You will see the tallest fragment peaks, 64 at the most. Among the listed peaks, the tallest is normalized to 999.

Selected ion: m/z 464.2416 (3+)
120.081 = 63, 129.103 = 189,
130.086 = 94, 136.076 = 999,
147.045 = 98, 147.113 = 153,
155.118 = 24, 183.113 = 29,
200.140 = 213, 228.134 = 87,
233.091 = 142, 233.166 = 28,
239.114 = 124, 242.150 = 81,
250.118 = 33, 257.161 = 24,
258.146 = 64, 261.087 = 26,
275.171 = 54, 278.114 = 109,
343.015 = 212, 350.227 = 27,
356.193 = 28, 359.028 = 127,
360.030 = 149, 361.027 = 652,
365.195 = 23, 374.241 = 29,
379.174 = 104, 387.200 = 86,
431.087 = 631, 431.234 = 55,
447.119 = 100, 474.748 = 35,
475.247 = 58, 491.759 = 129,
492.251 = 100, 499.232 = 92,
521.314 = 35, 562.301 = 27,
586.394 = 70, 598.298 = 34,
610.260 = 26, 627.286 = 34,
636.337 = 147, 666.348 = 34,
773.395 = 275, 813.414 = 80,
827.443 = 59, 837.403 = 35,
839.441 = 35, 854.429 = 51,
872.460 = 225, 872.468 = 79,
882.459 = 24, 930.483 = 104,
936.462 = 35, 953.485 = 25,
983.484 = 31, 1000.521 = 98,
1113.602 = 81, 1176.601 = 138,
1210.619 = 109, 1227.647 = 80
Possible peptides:
  YNIQVHDFVQK (confidence 99%)
Modifications: none
Elemental formula: C64H95N17O18
Calculated mass: 1389.7041 Da
Intensity explained: 52%
Bond coverage: 10 of 10
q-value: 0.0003
Protein match: DNA repair endonuclease XPF (LOC113497252, A0A7E5VW12)
Species: Trichoplusia ni
Order taken from the database: none
Assignments: 147.113 [y(1)] | 275.171 [y(2)] | 374.241 [y(3)] | 521.314 [y(4)] | 636.337 [y(5)] | 773.395 [y(6)] | 387.200 [y(6)²⁺] | 872.460 [y(7)] | 1000.521 [y(8)] | 1113.602 [y(9)] | 1227.647 [y(10)] | 278.114 [b(2)] | 129.103 [y(1)-H2O] | 130.086 [y(1)-NH3] | 257.161 [y(2)-H2O] | 258.146 [y(2)-NH3] | 983.484 [y(8)-NH3] | 491.759 [y(8)-H2O²⁺] | 492.251 [y(8)-NH3²⁺] | 1210.619 [y(10)-NH3] | 261.087 [b(2)-NH3] | 250.118 [a(2)] | 200.140 [int. NI-CO] | 228.134 [int. NI] | 242.150 [int. IQ] | 356.193 [int. NIQ] | 365.195 [int. QVH] | 499.232 [int. VHDF] | 120.081 [imm F] | 136.076 [imm Y]

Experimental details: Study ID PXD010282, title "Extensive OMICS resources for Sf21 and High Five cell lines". The study's record names Spodoptera frugiperda and Trichoplusia ni. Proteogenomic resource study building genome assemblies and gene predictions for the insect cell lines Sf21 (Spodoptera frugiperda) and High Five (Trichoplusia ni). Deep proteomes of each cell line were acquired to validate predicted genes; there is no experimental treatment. Sample details: strain: High Five; material: cells; extract: tryptic peptides, high pH reversed-phase prefractionated; method: MaxQuant Andromeda peak list, HCD FTMS. The digesting enzyme was trypsin. Fragments with a clear isotope pattern were recalculated as singly charged ions.